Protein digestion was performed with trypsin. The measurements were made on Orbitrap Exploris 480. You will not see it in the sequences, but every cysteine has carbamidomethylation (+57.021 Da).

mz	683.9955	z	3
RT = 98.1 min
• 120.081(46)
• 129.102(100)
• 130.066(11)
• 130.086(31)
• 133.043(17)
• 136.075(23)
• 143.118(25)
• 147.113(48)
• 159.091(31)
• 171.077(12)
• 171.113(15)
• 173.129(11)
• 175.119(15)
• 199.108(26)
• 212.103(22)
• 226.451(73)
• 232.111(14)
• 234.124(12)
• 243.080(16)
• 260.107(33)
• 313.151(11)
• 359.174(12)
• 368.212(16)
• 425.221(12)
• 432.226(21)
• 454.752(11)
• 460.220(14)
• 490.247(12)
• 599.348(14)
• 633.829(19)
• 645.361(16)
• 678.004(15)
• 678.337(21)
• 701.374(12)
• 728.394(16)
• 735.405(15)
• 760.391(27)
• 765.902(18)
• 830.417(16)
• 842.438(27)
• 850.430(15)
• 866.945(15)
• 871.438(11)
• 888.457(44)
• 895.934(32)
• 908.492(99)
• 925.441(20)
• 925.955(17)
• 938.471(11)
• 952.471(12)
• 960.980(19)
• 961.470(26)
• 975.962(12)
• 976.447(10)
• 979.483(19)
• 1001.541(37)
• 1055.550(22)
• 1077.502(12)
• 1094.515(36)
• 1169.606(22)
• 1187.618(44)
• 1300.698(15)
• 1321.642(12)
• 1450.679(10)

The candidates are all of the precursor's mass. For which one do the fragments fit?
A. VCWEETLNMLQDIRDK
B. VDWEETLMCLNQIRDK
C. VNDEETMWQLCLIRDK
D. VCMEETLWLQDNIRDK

Option D, VCMEETLWLQDNIRDK. Matched b and y ions stand at 4 for A, 2 for B, 2 for C and 13 for D.

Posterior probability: 0.99
Peaks accounted for: 129.102 [y(1)-H2O], 147.113 [y(1)], 1187.618 [y(9)], 888.457 [y(7)], 1001.541 [y(8)], 260.107 [b(2)], 895.934 [y(14)++], 130.086 [y(1)-NH3], 159.091 [Imm-W], 760.391 [y(6)], 1169.606 [y(9)-H2O], 678.337 [precursor-H2O+++ isotope], 765.902 [y(12)++], 133.043 [Imm-C(cam)], 830.417 [y(13)++], 645.361 [y(5)], 678.004 [precursor-H2O+++], 1300.698 [y(10)], 232.111 [a(2)], 975.962 [y(15)++], 701.374 [y(11)++], 871.438 [y(7)-NH3]
Probably co-isolated: KAGTQIENIDEDFRDGLK [z=3] - 599.348 [b(6)], 728.394 [b(7)], 842.438 [b(8)], 979.483 [y(8)], 1094.515 [y(9)], 1321.642 [y(11)], 1450.679 [y(12)]